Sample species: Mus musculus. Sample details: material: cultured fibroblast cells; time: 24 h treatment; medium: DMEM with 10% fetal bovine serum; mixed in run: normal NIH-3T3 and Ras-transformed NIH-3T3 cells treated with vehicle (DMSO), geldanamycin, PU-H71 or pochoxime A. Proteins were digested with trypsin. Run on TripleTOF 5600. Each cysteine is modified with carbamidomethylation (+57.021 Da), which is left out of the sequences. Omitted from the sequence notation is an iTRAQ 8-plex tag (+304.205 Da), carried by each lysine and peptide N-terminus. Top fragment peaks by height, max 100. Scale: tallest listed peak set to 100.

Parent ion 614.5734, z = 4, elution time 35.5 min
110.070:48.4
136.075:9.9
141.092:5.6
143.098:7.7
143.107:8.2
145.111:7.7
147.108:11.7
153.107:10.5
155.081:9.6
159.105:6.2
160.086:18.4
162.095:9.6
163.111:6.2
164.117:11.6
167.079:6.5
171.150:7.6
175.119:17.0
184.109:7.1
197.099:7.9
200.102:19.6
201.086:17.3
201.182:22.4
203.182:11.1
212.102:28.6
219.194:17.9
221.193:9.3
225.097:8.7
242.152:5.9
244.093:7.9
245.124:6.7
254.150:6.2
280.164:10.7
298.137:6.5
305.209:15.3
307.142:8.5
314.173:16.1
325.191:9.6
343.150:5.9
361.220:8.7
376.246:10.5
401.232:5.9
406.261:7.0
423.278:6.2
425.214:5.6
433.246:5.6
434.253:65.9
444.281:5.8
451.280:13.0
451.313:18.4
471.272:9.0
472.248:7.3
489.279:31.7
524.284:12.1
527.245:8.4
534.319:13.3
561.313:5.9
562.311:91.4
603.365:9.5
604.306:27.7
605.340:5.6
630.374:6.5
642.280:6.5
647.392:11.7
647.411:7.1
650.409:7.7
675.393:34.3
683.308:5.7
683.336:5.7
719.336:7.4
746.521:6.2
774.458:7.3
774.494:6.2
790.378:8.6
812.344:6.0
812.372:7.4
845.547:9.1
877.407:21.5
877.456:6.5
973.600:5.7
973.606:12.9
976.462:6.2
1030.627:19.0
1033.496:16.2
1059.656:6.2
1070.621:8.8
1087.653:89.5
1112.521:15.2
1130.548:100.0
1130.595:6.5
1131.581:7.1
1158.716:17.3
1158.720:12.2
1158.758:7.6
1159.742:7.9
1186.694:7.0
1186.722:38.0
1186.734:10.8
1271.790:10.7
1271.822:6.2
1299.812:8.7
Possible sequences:
  EQIVVDLSHPGVSADDQVSR (99%)
Modified residues: only the fixed ones; Calculated monoisotopic mass: 2454.2657 Da; Explained intensity: 42%; Backbone bonds with an ion: 14 of 19; Source protein: UDP-glucose 6-dehydrogenase (Ugdh, O70475); Precursor neutral mass: 2454.264 Da; Residues whose order the peaks leave open: V5-H9, V18-S19
Peak identities: {"175.119": "y1", "361.220": "y3", "489.279": "y4", "604.306": "y5", "719.336": "y6", "790.378": "y7", "877.407": "y8", "976.462": "y9", "1033.496": "y10", "1130.548": "y11", "434.253": "b1", "562.311": "b2", "675.393": "b3", "774.458": "b4", "245.124": "y2-17", "471.272": "y4-18", "472.248": "y4-17", "1112.521": "y11-18", "406.261": "a1", "534.319": "a2", "647.411": "a3", "254.150": "int PGV", "314.173": "int VVD", "527.245": "int PGVSAD", "110.070": "imm(H)"}